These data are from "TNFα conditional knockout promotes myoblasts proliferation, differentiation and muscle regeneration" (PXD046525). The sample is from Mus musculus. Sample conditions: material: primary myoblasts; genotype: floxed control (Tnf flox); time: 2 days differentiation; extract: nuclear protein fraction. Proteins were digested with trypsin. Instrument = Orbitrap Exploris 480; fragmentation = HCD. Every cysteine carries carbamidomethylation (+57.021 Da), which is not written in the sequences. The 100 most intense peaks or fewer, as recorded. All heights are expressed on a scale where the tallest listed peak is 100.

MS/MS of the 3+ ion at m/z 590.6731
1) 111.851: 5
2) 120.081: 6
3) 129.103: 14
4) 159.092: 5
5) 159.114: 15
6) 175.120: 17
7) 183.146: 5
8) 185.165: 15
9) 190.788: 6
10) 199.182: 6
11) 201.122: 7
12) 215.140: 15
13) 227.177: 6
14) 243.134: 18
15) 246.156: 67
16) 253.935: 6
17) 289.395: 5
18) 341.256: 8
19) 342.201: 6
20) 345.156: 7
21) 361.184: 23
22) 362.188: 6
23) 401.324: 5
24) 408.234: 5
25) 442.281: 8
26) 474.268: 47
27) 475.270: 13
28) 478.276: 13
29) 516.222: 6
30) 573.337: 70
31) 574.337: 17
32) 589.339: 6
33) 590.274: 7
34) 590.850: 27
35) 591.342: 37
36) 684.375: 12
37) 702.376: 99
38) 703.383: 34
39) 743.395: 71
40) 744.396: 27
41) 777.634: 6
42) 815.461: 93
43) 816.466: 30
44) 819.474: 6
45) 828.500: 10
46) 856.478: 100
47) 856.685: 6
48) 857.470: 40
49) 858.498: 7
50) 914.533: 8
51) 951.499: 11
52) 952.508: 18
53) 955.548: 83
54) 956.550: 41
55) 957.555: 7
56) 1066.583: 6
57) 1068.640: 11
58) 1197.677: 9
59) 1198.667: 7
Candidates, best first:
#1 KVIEASDIVLEVLDAR: 0.99
Modified residues: none
Calculated monoisotopic mass: 1768.9935 Da
Bond coverage: 10 of 15
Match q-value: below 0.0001
Source protein: Guanine nucleotide-binding protein-like 3 (Gnl3, Q8CI11)
Location: 134-149
Residues whose order the peaks leave open: K1-I3, E4-D7
Peak labels: 175.120 -> y1; 215.140 -> internal IE-CO; 243.134 -> internal IE; 246.156 -> y2; 341.256 -> b3; 342.201 -> internal VIE; 361.184 -> y3; 362.188 -> y3 13C; 408.234 -> y7^2; 474.268 -> y4; 475.270 -> y4 13C; 478.276 -> b9^2; 573.337 -> y5; 574.337 -> y5 13C; 684.375 -> y6-H2O; 702.376 -> y6; 703.383 -> y6 13C; 743.395 -> b7; 744.396 -> b7 13C; 815.461 -> y7; 816.466 -> y7 13C; 856.478 -> b8; 914.533 -> y8; 955.548 -> b9; 956.550 -> b9 13C; 957.555 -> b9 13C2; 1068.640 -> b10; 1197.677 -> b11